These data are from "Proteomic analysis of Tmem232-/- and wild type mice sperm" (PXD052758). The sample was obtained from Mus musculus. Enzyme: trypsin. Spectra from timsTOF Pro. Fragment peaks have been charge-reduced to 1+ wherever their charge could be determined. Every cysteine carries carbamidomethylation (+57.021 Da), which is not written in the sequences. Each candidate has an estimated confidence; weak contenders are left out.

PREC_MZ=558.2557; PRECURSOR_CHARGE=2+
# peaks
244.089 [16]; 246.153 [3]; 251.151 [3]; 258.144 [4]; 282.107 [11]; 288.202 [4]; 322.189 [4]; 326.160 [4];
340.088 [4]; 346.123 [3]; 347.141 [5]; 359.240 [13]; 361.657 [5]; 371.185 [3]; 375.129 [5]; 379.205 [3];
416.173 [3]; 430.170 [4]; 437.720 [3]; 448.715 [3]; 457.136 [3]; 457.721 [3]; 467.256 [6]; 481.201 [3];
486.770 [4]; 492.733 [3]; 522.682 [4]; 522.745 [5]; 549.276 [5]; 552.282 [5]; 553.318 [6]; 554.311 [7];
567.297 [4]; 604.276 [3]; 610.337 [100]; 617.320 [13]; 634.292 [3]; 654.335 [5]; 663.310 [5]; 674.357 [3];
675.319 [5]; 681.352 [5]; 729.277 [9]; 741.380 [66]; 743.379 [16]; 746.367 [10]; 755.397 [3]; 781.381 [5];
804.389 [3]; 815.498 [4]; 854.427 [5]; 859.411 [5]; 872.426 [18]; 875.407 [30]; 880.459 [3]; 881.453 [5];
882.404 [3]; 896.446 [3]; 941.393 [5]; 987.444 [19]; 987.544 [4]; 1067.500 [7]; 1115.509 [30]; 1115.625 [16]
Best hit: AGDMMGGHAIR, 99%
Mods: none
Calculated monoisotopic mass: 1114.5012 Da
Precursor mass error: -3.9 ppm
Explained intensity: 50%
Bond coverage: 9 of 10
Protein: Cathepsin B (Ctsb, P10605)
Location: 271-281
Measured neutral mass: 1114.497 Da
Order taken from the database: G7-H8
Fragment matches: 610.337 -> y6, 741.380 -> y7, 1115.509 -> p, 987.444 -> y9, 872.426 -> y8, 244.089 -> b3, 359.240 -> y3, 553.318 -> y5, 941.393 -> b10, 375.129 -> b4, 522.745 -> y10^2, 288.202 -> y2, 379.205 -> GHAI internal